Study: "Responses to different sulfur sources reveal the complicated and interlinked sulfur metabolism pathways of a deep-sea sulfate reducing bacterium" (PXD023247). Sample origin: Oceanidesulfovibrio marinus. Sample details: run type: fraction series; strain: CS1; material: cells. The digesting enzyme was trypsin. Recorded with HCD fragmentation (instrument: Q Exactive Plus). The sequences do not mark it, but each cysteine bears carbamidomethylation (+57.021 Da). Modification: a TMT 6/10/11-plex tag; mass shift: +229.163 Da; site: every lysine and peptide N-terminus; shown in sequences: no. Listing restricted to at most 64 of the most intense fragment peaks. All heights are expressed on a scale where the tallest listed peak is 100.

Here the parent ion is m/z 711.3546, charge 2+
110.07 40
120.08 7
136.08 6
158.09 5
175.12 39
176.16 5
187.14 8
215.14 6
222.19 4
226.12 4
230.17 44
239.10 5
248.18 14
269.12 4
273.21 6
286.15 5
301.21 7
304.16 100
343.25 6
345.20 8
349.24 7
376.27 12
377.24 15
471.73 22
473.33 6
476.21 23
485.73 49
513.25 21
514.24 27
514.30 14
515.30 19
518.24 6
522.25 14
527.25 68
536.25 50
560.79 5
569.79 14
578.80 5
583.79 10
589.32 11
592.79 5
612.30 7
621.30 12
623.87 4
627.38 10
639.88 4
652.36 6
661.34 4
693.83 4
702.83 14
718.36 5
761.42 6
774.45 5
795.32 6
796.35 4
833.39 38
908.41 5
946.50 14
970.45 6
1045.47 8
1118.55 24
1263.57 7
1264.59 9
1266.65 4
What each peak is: 175.12 [y1+], 304.16 [y2+], 476.21 [y4+], 795.32 [y7+], 908.41 [y8+], 1045.47 [y9+], 377.24 [b1+], 514.30 [b2+], 627.38 [b3+], 774.45 [b4+], 946.50 [b6+], 1118.55 [b8+], 158.09 [y1-NH3+], 286.15 [y2-H2O+], 349.24 [a1+], 702.83 [prec-NH3++], 110.07 [immonium H], 120.08 [immonium F], 230.17 [whole tag]
Sequence: FHLFGDGDER (confidence 99%)
Modified residues: only the fixed ones
Chemical formula: C61[13C]4H93N16[15N]O19
Share of listed intensity explained: 41%
Order not shown by the fragments: G5-D6, G7-D8